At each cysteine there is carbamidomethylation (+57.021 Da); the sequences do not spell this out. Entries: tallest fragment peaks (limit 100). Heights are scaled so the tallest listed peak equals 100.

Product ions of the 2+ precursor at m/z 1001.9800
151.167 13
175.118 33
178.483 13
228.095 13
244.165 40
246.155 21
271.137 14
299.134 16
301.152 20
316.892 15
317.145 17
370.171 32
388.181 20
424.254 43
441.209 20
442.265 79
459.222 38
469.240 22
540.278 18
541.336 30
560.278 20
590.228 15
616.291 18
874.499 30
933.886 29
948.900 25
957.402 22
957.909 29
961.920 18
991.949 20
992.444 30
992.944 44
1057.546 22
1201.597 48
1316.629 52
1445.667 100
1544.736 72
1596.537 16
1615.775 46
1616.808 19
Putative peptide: ASSAAAVEDGSSQETAVPTPK
Conf.: 0.99
Mods: none
Matched intensity: 61%
Source protein: ACT domain-containing protein ACR (LOC107774407, A0A1S3YBM6)
Neutral mass: 2001.945 Da
Residues whose order the peaks leave open: A1-A4, G10-S11, S12-A16, P18-T19, P20-K21
What each peak is: 244.17 y2 +PK, 442.27 y4 +PT, 541.34 y5 +V, 1057.55 y10, 1201.60 y12 +GS, 1316.63 y13 +D, 1445.67 y14 +E, 1544.74 y15 +V, 1615.78 y16 +A, 317.15 b4, 388.18 b5 +A, 459.22 b6 +A, 424.25 y4-H2O, 228.10 b3-H2O, 299.13 b4-H2O, 370.17 b5-H2O, 441.21 b6-H2O, 540.28 b7-H2O, 301.15 int(SAAA)

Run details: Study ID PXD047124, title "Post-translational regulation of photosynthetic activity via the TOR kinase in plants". Organism: Nicotiana benthamiana. The sample: material: leaf; treatment: biotin labelling; time: 30 min; extract: streptavidin enrichment of biotinylated proteins. Enzyme: trypsin. The peptide ions were fragmented by HCD; the mass spectrometer was Q Exactive.